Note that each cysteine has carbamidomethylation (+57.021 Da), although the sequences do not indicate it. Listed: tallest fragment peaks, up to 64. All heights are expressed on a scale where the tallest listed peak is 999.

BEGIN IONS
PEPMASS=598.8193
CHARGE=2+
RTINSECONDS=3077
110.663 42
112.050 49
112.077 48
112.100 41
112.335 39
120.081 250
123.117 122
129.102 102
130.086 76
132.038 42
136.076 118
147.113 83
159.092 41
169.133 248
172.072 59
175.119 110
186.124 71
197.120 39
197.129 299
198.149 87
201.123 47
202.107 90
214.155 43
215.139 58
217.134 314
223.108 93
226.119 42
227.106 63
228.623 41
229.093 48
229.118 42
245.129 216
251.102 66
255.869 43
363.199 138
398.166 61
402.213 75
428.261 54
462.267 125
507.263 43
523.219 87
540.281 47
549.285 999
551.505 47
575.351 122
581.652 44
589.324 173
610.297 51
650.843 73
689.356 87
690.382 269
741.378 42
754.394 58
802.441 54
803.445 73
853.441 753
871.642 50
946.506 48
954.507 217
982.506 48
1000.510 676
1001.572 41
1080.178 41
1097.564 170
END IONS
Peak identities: y9^2 = 549.285 | y7 = 853.441 | y8 = 1000.510 | internal PF-CO = 217.134 | b2 = 197.129 | y6 = 690.382 | imm. F = 120.081 | a2 = 169.133 | internal PF = 245.129 | y9 = 1097.564 | y3 = 363.199 | y4 = 462.267 | y5 = 575.351 | imm. Y = 136.076 | y1 = 175.119 | internal PFYD = 523.219 | y8-H2O = 982.506 | y9-H2O^2 = 540.281 | internal DL-CO = 201.123 | b4 = 507.263 | internal DL = 229.118
Possible identities:
1) VPFYDLVSTR (99%)
Monoisotopic mass: 1195.6237 Da
Precursor mass error: +0.3 ppm
Explained intensity: 65%
Cleavages seen: 8 of 9
Protein match: Cytohesin-4 (CYTH4, Q9UIA0)
Protein positions: 377-386

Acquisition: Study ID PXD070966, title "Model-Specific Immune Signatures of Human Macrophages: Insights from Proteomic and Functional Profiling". Sample: Homo sapiens. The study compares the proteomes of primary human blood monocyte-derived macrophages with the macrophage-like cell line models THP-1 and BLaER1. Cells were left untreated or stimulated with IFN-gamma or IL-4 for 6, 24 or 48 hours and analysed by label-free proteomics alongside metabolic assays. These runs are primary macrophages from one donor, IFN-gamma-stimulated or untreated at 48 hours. Recorded for this sample: material: PBMC-derived macrophages; treatment: untreated; time: 48 h; medium: RPMI-1640 with 5% human serum and M-CSF. Proteolysis: trypsin. Precursors were fragmented using HCD; instrument: Orbitrap Exploris 480.